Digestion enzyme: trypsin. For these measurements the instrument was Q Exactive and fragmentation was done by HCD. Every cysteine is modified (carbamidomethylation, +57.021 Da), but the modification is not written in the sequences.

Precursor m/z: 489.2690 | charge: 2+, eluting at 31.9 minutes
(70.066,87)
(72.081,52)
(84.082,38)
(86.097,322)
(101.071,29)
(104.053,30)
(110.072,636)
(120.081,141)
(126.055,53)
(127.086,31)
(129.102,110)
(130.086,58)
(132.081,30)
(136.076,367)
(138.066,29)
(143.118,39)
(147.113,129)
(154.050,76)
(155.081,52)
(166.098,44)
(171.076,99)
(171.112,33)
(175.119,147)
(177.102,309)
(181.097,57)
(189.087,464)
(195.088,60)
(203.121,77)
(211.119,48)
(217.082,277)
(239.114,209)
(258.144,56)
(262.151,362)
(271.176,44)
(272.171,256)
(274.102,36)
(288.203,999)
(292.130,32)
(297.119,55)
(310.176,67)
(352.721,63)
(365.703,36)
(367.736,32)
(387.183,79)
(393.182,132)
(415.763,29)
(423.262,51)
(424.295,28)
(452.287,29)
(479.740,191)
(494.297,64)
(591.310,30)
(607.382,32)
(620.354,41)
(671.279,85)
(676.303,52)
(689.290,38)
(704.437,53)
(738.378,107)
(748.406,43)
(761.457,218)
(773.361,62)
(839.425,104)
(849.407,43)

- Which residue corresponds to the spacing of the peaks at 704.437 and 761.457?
  The gap amounts to 57.020; the matching residue is glycine (G) at residue mass 57.021.

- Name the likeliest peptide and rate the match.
  SEGPLALYK [very high, 99%]

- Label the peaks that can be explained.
    147.113 y1
  310.176 y2
  423.262 y3
  494.297 y4
  607.382 y5
  704.437 y6
  352.721 y6++
  761.457 y7
  217.082 b2
  274.102 b3
  129.102 y1-H2O
  130.086 y1-NH3
  189.087 a2
  70.066 immonium P
  84.082 immonium K-NH3
  86.097 immonium L/I
  136.076 immonium Y

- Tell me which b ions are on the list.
  b2 and b3.